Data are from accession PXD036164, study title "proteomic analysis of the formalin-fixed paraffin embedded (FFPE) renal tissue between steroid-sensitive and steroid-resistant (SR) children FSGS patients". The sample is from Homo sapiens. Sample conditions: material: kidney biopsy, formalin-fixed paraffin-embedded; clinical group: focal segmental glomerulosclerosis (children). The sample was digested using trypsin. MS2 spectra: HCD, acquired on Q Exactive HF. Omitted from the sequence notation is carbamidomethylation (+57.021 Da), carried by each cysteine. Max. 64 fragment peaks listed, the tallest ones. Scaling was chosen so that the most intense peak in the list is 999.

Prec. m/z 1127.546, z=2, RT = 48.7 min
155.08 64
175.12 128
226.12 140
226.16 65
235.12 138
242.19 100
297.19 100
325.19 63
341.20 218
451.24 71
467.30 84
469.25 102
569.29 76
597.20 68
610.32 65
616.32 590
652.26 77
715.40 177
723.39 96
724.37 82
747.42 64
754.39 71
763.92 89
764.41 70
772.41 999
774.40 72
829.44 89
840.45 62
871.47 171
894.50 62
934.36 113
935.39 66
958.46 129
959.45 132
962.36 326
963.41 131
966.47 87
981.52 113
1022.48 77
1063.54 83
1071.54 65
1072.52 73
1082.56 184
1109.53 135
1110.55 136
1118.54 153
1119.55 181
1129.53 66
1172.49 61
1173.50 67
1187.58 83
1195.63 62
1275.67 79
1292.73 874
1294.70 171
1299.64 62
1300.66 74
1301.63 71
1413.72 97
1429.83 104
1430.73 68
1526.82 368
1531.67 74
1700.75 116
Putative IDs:
1. YCGTDMPHPITSFSSALTLR (prob. 0.90)
Mods: only the fixed ones
Intensity explained: 31%
Bonds covered: 9 of 19
Organism: Homo sapiens
Residues whose order the peaks leave open: Y1-D5, P9-I10, S14-L19
What each peak is: y1 = 175.12 | b5 = 597.20 | y13²⁺ = 715.40 | y7 = 747.42 | y14²⁺ = 763.92 | y15²⁺ = 829.44 | y8 = 894.50 | a8 = 934.36 | b8 = 962.36 | y9 = 981.52 | p-H2O²⁺ = 1118.54 | b10 = 1172.49 | b10 13C = 1173.50 | y12 = 1292.73 | y14 = 1526.82